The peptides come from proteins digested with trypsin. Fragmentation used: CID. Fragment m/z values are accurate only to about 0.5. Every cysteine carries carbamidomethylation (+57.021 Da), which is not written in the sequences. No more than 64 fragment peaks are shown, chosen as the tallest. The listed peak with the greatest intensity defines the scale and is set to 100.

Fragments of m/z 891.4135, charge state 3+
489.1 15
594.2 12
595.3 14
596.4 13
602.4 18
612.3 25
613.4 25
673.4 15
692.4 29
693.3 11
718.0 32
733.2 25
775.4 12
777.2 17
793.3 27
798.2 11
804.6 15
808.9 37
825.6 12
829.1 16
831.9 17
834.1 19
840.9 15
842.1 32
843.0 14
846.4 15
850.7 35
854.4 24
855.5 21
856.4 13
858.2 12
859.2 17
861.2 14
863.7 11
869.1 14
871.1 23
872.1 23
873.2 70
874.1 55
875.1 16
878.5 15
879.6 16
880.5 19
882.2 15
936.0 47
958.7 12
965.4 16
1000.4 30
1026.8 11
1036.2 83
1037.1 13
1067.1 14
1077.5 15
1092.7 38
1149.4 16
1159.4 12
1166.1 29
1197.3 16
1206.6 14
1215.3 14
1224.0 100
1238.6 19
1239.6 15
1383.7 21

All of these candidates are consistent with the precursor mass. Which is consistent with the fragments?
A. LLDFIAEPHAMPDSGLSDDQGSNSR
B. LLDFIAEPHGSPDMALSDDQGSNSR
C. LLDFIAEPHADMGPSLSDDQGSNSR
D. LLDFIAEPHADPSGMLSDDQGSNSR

LLDFIAEPHAMPDSGLSDDQGSNSR (A). Count the b and y ions that match: 17 for A, 14 for B, 15 for C and 15 for D.

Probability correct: 99%
Interpreted peaks:
ion	m/z
y9+	965.4
y12++	612.3
y14++	718.0
y18++	936.0
y19++	1000.4
y20++	1036.2
y21++	1092.7
y22++	1166.1
y23++	1224.0
b4+	489.1
b5+	602.4
b6+	673.4
b11+	1238.6
b15++	798.2
b16++	854.4
y8+ or y17-H2O++	878.5
b11+ M+1	1239.6